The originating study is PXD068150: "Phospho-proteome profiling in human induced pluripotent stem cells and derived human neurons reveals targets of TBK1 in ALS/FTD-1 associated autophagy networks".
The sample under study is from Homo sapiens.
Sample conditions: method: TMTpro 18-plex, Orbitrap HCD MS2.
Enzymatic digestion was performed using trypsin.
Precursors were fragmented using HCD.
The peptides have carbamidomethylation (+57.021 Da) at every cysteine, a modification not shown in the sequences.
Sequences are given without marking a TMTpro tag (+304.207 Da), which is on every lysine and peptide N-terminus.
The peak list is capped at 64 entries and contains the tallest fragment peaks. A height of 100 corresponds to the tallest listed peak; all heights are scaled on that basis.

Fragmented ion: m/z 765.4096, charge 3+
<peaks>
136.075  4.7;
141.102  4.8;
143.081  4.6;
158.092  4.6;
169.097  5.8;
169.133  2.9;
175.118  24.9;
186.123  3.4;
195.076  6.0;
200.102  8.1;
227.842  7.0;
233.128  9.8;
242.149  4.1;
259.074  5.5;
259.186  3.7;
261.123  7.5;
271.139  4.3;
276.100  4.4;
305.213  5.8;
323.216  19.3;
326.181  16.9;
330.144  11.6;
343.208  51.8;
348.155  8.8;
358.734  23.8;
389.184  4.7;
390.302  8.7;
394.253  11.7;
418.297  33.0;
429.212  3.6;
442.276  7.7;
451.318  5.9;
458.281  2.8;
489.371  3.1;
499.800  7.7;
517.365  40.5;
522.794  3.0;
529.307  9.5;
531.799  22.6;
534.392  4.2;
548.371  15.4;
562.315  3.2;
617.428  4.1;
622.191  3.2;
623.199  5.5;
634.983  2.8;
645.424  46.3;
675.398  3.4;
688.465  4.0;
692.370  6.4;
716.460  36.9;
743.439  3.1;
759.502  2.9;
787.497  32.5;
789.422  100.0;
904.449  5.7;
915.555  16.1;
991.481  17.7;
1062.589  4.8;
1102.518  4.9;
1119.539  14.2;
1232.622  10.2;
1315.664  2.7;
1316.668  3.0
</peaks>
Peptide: LVQAAQM(+15.99)LQSDPYSVPAR (confidence 0.99)
Backbone bonds with an ion: 16 of 17; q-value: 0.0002; Protein: Vinculin (VCL, P18206); Position in protein: 88-105; Taxon: Homo sapiens; Measured neutral mass: 2293.207 Da; Order not shown by the fragments: P16-A17
Ions assigned:
m/z 136.075: imm. Y
m/z 141.102: int(PA-CO)
m/z 143.081: int(AA)
m/z 158.092: y1-NH3
m/z 169.097: int(PA)
m/z 175.118: y1
m/z 200.102: int(QA)
m/z 233.128: int(PY-CO)
m/z 242.149: int(LQ)
m/z 261.123: int(PY)
m/z 271.139: int(QAA)
m/z 276.100: int(QM(+15.99))
m/z 305.213: cleaved tag
m/z 326.181: y3-NH3
m/z 330.144: int(PYS-H2O)
m/z 343.208: y3
m/z 348.155: int(PYS)
m/z 389.184: int(QM(+15.99)L)
m/z 390.302: a1
m/z 418.297: b1
m/z 442.276: y4
m/z 489.371: a2
m/z 517.365: b2
m/z 529.307: y5
m/z 617.428: a3
m/z 645.424: b3
m/z 688.465: a4
m/z 692.370: y6
m/z 716.460: b4
m/z 759.502: a5
m/z 787.497: b5
m/z 789.422: y7
m/z 904.449: y8
m/z 915.555: b6
m/z 991.481: y9
m/z 1062.589: b7
m/z 1102.518: y10-NH3
m/z 1119.539: y10
m/z 1232.622: y11
m/z 1315.664: y12-CH4SO
m/z 1316.668: y12-CH4SO isotope